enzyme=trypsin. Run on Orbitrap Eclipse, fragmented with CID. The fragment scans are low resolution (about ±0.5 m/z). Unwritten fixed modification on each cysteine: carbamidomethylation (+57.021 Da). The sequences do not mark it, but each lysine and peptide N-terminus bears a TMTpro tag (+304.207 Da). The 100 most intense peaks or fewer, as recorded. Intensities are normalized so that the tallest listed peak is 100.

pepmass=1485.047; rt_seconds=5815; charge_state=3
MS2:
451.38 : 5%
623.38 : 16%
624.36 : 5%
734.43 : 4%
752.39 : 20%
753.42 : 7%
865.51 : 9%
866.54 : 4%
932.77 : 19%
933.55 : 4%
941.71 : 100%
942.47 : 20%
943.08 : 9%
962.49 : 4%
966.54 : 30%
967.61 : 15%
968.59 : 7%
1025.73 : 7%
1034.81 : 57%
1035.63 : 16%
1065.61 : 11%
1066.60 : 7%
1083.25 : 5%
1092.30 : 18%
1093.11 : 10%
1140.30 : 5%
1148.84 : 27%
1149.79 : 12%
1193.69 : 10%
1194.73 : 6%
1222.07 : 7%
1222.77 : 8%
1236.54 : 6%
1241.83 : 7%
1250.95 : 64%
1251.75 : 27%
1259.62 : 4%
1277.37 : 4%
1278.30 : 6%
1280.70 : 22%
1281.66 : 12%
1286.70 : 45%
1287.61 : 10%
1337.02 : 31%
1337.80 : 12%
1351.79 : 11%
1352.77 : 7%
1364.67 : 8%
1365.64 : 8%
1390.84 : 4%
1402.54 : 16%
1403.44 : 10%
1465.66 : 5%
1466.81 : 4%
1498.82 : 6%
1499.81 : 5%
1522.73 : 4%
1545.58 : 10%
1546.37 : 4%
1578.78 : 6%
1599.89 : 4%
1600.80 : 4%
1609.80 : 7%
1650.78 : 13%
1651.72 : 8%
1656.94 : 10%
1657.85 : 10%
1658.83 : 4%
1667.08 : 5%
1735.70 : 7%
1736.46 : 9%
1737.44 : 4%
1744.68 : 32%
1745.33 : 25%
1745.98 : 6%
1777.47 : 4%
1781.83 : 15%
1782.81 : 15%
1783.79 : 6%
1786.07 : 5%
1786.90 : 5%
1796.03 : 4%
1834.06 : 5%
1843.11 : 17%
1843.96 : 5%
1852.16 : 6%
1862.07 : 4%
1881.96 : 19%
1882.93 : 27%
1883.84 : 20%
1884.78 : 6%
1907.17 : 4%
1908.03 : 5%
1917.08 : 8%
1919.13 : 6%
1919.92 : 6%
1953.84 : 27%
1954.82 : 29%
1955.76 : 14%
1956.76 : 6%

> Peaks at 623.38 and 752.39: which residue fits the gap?
Between the peaks lies a gap of 129.01, matching glutamate (E), for which the residue mass is 129.04.

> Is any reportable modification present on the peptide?
No, none.

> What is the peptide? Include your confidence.
QAIDDDCNQTGQMTAGFLDWPQGTFASQVTLEGDK
Confidence: very high
Lower-ranked matches: none in contention

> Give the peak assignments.
y1 451.38, y3 623.38, y3 iso1 624.36, y4-H2O 734.43, y4 752.39, y4 iso1 753.42, y5 865.51, y5 iso1 866.54, y15 2+ 941.71, b6 962.49, y6 966.54, y6 iso1 967.61, y16 2+ 1034.81, y7 1065.61, y7 iso1 1066.60, y17 2+ 1092.30, y18 2+ 1148.84, y8 1193.69, y8 iso1 1194.73, y19 2+ 1222.07, b8 1236.54, y20 2+ 1250.95, y9 1280.70, y9 iso1 1281.66, y22 2+ 1337.02, y10 1351.79, y10 iso1 1352.77, b9 1364.67, b9 iso1 1365.64, y23 2+ 1402.54, b10 1465.66, b10 iso1 1466.81, y11 1498.82, y11 iso1 1499.81, b11 1522.73, y26 2+ 1545.58, y12 1599.89, y12 iso1 1600.80, b12 1650.78, b12 iso1 1651.72, y13 1656.94, y13 iso1 1657.85, b29 2+ 1744.68, b13 1781.83, b13 iso1 1782.81, y15 1881.96, b14 1882.93, b14 iso1 1883.84, b15 1953.84, b15 iso1 1954.82

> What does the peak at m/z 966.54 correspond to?
The peak at m/z 966.54 comes from y6, that is, the last 6 residues (TLEGDK), charge 1+.